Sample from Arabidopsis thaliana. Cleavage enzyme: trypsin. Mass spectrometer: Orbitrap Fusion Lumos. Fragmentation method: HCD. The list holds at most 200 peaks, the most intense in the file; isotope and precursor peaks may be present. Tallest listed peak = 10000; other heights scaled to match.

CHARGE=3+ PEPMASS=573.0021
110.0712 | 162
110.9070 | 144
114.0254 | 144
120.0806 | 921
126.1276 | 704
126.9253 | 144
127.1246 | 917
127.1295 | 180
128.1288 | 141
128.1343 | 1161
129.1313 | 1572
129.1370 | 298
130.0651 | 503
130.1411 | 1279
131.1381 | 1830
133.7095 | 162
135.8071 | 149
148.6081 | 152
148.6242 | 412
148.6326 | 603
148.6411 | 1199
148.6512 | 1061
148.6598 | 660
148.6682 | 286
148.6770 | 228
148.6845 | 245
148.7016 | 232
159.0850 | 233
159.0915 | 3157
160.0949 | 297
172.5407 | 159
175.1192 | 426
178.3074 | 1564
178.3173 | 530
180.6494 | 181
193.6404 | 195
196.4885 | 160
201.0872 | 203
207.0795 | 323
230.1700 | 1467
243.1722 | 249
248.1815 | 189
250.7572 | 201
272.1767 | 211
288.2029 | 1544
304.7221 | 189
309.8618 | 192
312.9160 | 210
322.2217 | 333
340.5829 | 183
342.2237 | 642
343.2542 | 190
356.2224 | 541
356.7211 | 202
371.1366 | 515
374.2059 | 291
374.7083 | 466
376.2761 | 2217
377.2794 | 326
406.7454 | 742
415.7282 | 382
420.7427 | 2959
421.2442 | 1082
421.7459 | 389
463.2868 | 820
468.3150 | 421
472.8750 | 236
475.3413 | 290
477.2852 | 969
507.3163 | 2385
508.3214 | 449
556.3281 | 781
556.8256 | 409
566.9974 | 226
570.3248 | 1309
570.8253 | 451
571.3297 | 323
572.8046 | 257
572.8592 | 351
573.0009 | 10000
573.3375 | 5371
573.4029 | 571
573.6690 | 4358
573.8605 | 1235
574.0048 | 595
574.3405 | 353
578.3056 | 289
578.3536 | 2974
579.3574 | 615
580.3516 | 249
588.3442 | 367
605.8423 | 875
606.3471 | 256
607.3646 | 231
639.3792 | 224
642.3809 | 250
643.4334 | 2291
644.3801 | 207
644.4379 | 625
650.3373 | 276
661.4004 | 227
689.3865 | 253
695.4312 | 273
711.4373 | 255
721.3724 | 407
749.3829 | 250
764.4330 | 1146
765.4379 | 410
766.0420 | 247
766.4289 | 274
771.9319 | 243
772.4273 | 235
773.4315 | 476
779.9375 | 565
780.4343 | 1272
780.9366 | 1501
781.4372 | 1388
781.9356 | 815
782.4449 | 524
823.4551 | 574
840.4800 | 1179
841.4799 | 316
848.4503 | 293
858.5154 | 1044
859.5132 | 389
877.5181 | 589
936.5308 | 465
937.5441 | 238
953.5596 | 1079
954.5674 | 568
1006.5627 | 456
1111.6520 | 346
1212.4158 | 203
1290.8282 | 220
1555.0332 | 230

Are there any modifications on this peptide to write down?
Yes. To be listed: a TMT 6/10/11-plex tag on the N-terminus and a TMT 6/10/11-plex tag on K10.

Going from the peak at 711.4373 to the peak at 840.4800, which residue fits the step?
Gap: 129.0427 | Match: glutamate (E) | Residue mass: 129.0426

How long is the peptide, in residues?
It contains 10 residues.

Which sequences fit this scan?
(+229.16)-RVPEELWAMK(+229.16), probability 0.99

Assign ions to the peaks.
ion	m/z
tag reporter	126.1276
tag reporter	127.1246
tag reporter	127.1295
tag reporter	128.1288
tag reporter	128.1343
tag reporter	129.1313
tag reporter	129.1370
tag reporter	130.1411
tag reporter	131.1381
imm(W)	159.0915
imm(W) M+1	160.0949
b1(2+)	193.6404
whole tag	230.1700
b2(2+)	243.1722
b4(2+)	356.2224
b4(2+) M+1	356.7211
y4-NH3(2+)	374.2059
y1	376.2761
y1 M+1	377.2794
b5(2+)	420.7427
b5(2+) M+1	421.2442
b5(2+) M+2	421.7459
b2-NH3	468.3150
b6(2+)	477.2852
y2	507.3163
y2 M+1	508.3214
precursor-H2O(3+)	566.9974
b7(2+)	570.3248
b7(2+) M+1	570.8253
b7(2+) M+2	571.3297
precursor(3+)	573.0009
precursor(3+) M+1	573.3375
precursor(3+) M+2	573.6690
precursor(3+) M+3	574.0048
y3	578.3536
y3 M+1	579.3574
b8(2+)	605.8423
b8(2+) M+1	606.3471
b4	711.4373
y4	764.4330
y4 M+1	765.4379
b5-NH3	823.4551
b5	840.4800
b5 M+1	841.4799
y5	877.5181
b6-NH3	936.5308
b6	953.5596
b6 M+1	954.5674
y6	1006.5627

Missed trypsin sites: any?
After R1; 1 in total.

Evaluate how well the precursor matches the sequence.
The calculated m/z equals 573.0006; accordingly, the error equals +2.7 ppm.